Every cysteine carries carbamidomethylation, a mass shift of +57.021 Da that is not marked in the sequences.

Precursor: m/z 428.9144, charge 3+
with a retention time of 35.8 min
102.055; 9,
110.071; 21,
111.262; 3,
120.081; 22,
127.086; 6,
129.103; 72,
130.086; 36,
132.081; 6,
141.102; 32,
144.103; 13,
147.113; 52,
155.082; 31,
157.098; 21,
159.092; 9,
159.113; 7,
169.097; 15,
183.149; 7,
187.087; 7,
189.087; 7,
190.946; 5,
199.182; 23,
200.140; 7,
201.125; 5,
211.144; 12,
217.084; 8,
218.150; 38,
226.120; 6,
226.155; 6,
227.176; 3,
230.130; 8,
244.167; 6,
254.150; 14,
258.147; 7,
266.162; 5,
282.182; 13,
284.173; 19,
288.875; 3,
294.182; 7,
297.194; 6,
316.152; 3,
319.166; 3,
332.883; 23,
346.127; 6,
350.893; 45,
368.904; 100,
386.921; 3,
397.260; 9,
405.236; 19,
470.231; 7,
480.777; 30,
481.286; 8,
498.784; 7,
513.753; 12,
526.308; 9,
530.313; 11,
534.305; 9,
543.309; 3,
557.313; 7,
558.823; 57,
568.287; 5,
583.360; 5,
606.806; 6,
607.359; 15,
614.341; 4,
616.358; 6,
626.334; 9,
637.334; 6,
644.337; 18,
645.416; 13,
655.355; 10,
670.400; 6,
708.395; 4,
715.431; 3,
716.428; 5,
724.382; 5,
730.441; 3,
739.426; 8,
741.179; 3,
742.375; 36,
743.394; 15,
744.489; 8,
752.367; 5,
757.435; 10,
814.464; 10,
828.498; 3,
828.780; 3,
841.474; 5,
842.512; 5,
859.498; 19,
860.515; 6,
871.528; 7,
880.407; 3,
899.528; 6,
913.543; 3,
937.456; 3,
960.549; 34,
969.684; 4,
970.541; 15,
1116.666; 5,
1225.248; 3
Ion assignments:
147.11	y1 +K
218.15	y2 +A
859.50	y8
960.55	y9 +T
480.78	y9++
530.31	y10++ +V
558.82	y11++ +G
607.36	y12++ +P
405.24	y12+++
169.10	b2 +AP
226.12	b3 +G
498.78	b10++
534.31	b11++ +A
129.10	y1-H2O
130.09	y1-NH3
200.14	y2-H2O
201.13	y2-NH3
258.15	y5-NH3++
141.10	a2
254.15	int PGV
316.15	int VTD
Best match: APGVTDVLRSAAK - 99%
PTMs: none
Calculated mass: 1283.7197 Da
Intensity explained: 38%
Source protein: Interferon-induced protein with tetratricopeptide repeats 2 (IFIT2, P09913)
Protein's organism: Homo sapiens

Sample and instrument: Organism: Homo sapiens. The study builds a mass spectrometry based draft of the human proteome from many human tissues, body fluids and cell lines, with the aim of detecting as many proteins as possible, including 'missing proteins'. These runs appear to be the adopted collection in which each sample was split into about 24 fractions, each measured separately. The peptides come from proteins digested with trypsin. Peptide fragmentation: HCD.